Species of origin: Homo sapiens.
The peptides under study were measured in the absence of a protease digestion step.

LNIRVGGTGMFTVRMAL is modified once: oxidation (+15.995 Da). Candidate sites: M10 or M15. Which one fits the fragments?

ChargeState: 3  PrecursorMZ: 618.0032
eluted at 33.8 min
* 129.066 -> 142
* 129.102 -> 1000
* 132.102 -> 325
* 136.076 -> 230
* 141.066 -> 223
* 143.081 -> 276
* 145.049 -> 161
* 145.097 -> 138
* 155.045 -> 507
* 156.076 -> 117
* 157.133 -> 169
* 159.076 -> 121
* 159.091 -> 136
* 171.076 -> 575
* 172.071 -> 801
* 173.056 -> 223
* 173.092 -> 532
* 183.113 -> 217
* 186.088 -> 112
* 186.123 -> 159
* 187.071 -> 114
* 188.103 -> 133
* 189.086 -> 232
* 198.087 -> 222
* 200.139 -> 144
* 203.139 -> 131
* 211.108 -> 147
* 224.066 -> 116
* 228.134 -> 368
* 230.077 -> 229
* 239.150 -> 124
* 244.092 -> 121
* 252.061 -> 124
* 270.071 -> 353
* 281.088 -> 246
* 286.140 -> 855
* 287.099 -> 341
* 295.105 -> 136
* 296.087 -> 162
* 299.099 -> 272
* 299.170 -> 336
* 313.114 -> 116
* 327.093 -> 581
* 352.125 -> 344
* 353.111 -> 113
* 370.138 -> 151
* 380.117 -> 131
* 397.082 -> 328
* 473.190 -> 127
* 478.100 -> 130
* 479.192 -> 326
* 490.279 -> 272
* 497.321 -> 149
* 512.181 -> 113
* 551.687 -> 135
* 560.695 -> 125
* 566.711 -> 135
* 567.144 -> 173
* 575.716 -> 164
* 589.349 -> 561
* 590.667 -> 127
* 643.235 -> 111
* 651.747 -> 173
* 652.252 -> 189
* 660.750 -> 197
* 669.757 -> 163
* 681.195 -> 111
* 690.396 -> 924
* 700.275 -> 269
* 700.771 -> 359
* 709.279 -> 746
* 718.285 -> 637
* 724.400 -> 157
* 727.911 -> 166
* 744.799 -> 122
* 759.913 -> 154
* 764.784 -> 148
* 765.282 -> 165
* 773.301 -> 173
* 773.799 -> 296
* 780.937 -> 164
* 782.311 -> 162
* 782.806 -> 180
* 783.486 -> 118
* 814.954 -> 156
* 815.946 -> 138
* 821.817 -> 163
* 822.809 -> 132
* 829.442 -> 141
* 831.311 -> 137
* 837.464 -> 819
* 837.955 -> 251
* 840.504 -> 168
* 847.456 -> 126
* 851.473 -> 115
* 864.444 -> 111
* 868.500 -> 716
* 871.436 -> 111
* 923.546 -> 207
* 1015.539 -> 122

M10 is the site: LNIRVGGTGM(ox)FTVRMAL. A fit to y5 at 589.349, y6 at 690.396 and y7 at 837.464 is obtained with M10 and not with M15.

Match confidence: 99%
Labelled peaks: y1 = 132.102, y2 = 203.139, y4 = 490.279, y5 = 589.349, y6 = 690.396, y7 = 837.464, b2 = 228.134, b4 = 497.321, b9 = 868.500, b10 = 1015.539, b14 2+ = 759.913, b2-NH3 = 211.108, b9-NH3 = 851.473, a2 = 200.139, a9 = 840.504